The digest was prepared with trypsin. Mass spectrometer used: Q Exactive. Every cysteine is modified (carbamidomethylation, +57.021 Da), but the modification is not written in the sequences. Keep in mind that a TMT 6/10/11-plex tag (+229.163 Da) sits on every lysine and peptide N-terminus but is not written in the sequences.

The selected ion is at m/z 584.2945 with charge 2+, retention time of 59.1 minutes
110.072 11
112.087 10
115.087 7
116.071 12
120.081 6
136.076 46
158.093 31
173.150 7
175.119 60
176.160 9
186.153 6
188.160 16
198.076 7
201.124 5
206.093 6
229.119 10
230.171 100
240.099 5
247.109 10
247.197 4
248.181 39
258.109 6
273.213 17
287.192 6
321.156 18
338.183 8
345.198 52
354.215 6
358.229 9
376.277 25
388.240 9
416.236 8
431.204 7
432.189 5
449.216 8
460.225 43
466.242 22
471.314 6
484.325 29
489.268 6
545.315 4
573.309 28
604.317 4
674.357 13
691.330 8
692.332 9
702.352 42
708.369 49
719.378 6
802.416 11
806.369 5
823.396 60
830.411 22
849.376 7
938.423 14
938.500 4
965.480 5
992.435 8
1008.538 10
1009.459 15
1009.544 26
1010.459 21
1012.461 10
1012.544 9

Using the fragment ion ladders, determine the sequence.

Precursor: m/z 584.2945; charge: 2+; neutral mass: 1166.574 Da.

The y series is read from the C-terminus and starts from water plus a proton (19.018):
y1 175.119: +156.101 = R
y2 338.183: +163.064 = Y
y3 466.242: +128.059 = Q
y5 708.369: +242.127 = maybe E + L/I; order not shown
y6 823.396: +115.027 = D
Step from the final y ion to the whole peptide (MH+): 344.19 = maybe D, after taking off the terminal +229.16

b series from the N-terminal end, starting value H+ (1.007):
b1 345.198: +344.191 = maybe D, after taking off the terminal +229.16
b2 460.225: +115.027 = D
b3 573.309: +113.084 = L/I
b4 702.352: +129.043 = E
b5 830.411: +128.059 = Q
Between the last b ion and the whole peptide (MH+ - H2O): 319.16 = maybe R + Y; order not shown

From these steps alone: (344.191 Da)DLEQYR. Each L may be isoleucine.

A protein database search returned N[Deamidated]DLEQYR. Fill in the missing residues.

The gap of 344.191 is [TMT6plex]-N[Deamidated], calculated 344.190.
Its calculated mass is 1166.577 Da, and the precursor gives 1166.574.

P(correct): 99%
Explained peaks: 175.12 [y1], 338.18 [y2], 466.24 [y3], 708.37 [y5], 823.40 [y6], 345.20 [b1], 460.23 [b2], 573.31 [b3], 702.35 [b4], 830.41 [b5], 158.09 [y1-NH3], 321.16 [y2-NH3], 449.22 [y3-NH3], 806.37 [y6-NH3], 545.32 [a3], 674.36 [a4], 802.42 [a5], 201.12 [internal-DL-CO], 229.12 [internal-DL], 240.10 [internal-EQ-H2O], 258.11 [internal-EQ], 112.09 [imm. R-NH3], 136.08 [imm. Y], 230.17 [intact tag]